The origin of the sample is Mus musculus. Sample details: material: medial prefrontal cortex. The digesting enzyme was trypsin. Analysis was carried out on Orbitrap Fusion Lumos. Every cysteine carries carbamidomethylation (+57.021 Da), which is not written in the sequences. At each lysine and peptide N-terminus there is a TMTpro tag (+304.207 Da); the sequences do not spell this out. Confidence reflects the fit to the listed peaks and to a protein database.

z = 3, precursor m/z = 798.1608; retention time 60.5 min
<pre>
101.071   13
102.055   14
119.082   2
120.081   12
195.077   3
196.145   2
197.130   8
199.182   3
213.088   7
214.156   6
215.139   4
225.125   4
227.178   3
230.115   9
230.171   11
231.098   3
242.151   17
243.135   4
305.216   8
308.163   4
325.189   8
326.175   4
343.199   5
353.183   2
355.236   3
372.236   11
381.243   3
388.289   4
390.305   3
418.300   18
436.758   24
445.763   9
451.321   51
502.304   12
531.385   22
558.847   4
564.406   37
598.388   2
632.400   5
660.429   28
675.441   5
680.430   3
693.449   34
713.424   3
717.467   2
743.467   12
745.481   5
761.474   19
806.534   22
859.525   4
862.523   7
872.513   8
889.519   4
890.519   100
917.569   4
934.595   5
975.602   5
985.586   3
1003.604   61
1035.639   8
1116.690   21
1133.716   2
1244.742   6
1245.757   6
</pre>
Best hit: LIETELLQLTQLELK
Certainty: 99%
Calculated mass: 2391.4486 Da
Precursor error: +5.0 ppm
Matched intensity: 81%
Bond coverage: 14 of 14
Precursor neutral mass: 2391.461 Da
Order taken from the database: none
Labelled peaks: 451.321 y1; 564.406 y2; 693.449 y3; 806.534 y4; 934.595 y5; 1035.639 y6; 418.300 b1; 531.385 b2; 660.429 b3; 761.474 b4; 890.519 b5; 1003.604 b6; 1116.690 b7; 1244.742 b8; 675.441 y3-H2O; 917.569 y5-NH3; 743.467 b4-H2O; 872.513 b5-H2O; 985.586 b6-H2O; 390.305 a1; 862.523 a5; 975.602 a6; 197.130 int LT-H2O; 199.182 int LL-CO; 213.088 int ET-H2O; 214.156 int LQ-CO; 215.139 int LT; 225.125 int IE-H2O; 227.178 int LL; 230.115 int TQ; 231.098 int ET; 242.151 int LQ; 243.135 int IE; 325.189 int QLT-H2O; 343.199 int QLT; 355.236 int LLQ; 101.071 imm(Q); 102.055 imm(E); 305.216 whole tag